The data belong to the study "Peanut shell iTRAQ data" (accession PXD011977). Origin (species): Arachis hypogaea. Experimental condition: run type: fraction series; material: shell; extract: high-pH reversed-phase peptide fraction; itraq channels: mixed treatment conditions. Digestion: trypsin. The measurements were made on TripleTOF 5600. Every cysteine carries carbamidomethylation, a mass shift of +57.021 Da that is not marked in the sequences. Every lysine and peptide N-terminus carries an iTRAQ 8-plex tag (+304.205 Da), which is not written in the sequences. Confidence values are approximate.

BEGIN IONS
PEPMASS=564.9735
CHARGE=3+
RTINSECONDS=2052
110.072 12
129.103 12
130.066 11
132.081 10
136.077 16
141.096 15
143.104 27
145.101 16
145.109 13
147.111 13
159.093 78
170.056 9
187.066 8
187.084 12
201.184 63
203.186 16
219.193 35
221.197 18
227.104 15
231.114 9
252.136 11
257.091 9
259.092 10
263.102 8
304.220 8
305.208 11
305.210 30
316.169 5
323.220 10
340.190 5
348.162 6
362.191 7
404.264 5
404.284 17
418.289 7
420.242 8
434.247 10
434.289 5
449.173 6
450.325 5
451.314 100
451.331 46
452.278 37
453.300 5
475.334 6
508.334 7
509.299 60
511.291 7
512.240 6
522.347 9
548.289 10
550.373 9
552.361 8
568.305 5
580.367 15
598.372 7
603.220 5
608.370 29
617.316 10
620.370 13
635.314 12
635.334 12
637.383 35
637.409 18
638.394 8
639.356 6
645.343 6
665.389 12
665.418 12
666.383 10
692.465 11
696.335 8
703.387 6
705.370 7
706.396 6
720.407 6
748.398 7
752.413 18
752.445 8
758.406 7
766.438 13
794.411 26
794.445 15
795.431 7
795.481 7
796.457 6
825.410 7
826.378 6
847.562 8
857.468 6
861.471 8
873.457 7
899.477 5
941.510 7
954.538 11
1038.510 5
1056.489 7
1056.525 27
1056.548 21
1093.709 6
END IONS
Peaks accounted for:
| m/z | ion |
|---|---|
| 451.314 | y1 |
| 637.409 | y2 |
| 752.413 | y3 |
| 899.477 | y4 |
| 452.278 | b1 |
| 509.299 | b2 |
| 608.370 | b3 |
| 665.389 | b4 |
| 794.445 | b5 |
| 941.510 | b6 |
| 1056.525 | b7 |
| 434.289 | y1-NH3 |
| 620.370 | y2-NH3 |
| 1038.510 | b7-H2O |
| 580.367 | a3 |
| 766.438 | a5 |
| 159.093 | W immonium |
| 305.210 | whole tag |
Possible peptides:
#1 FGVGEFDWK, probability 0.99
Mods: only the fixed ones
Molecular formula: C67[13C]14H117N17[15N]2O20
Calculated monoisotopic mass: 1691.9133 Da
Error: -8.6 ppm
Share of listed intensity explained: 35%
Measured neutral mass: 1691.899 Da
Stretches of unproven order: none